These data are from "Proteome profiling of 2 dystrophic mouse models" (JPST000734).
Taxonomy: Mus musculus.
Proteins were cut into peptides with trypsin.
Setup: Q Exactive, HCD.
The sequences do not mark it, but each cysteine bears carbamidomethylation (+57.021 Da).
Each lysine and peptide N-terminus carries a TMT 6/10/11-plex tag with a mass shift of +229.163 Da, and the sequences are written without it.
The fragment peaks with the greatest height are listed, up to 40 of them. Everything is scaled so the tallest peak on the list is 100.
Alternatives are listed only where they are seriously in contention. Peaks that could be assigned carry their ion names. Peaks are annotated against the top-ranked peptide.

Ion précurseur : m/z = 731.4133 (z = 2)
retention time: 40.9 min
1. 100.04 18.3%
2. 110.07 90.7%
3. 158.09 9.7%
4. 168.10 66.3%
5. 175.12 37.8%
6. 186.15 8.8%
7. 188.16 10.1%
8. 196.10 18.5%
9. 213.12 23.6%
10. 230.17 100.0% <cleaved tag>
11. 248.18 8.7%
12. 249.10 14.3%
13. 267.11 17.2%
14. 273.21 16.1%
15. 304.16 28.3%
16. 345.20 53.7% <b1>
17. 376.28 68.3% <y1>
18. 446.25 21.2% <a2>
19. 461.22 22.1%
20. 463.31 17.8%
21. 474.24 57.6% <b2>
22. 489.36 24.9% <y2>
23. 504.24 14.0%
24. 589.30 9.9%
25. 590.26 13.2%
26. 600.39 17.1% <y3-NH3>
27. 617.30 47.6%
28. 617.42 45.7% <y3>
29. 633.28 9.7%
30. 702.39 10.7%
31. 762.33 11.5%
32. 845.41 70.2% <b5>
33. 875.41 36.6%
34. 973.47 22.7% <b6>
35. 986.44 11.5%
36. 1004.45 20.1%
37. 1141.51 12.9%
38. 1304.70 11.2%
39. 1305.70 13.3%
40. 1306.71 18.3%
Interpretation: DEEIEQLK, probability 0.50 / DEEIEQIK, probability 0.50